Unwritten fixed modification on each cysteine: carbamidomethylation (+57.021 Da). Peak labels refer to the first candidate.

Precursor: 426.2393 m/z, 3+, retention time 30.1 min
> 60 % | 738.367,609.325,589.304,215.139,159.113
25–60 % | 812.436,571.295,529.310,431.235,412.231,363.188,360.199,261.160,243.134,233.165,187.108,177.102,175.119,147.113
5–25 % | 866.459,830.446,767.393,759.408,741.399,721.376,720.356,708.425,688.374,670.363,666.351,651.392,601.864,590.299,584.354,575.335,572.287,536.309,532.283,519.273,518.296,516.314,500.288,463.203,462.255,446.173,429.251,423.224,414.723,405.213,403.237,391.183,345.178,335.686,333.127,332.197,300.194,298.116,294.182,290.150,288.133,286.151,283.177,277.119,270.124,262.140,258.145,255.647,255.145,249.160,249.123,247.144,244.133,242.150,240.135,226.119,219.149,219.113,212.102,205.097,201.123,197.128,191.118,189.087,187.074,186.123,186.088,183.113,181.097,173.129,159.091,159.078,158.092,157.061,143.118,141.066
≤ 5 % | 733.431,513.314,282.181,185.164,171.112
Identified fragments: 175.119 [y1], 360.199 [y3], 431.235 [y4], 532.283 [y5], 589.304 [y6], 688.374 [y7], 759.408 [y8], 830.446 [y9], 187.108 [b2], 300.194 [b3], 518.296 [b5], 158.092 [y1-NH3], 286.151 [y2-NH3], 571.295 [y6-H2O], 670.363 [y7-H2O], 335.686 [y7-H2O 2+], 741.399 [y8-H2O], 812.436 [y9-H2O], 282.181 [b3-H2O], 429.251 [b4-H2O], 500.288 [b5-H2O], 159.113 [a2], 240.135 [internal VGT-H2O], 242.150 [internal AAV], 258.145 [internal VGT], 290.150 [internal FAA], 332.197 [internal LFA], 403.237 [internal LFAA]
Putative peptide: SVLFAAVGTAGQR
Confidence in the match: firm, 99%
Mods: none
Formula: C56H93N17O17
Intensity explained: 35%
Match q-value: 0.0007
Protein match: Aldehyde dehydrogenase family 7 member B4 (ALDH7B4, Q9SYG7)
Residues: 287-299
Protein's organism: Arabidopsis thaliana
Stretches of unproven order: S1-V2, G11-Q12

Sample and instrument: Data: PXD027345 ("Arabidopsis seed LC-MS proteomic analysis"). Organism of origin: Arabidopsis thaliana. The study follows total protein levels in Arabidopsis seeds at five physiological stages of germination: dry seed and 6, 26, 48 and 72 hours after imbibition, each in three biological replicates. The proteome was compared with total and polysome-associated mRNA from the same extracts to test whether changes in polysome association precede changes in protein abundance. Sample conditions: strain: Columbia-0; material: germinating seeds; genotype: wild type; extract: total protein, chloroform/methanol precipitation, tryptic digest. Digestion was done with trypsin. Setup: Q Exactive HF, HCD.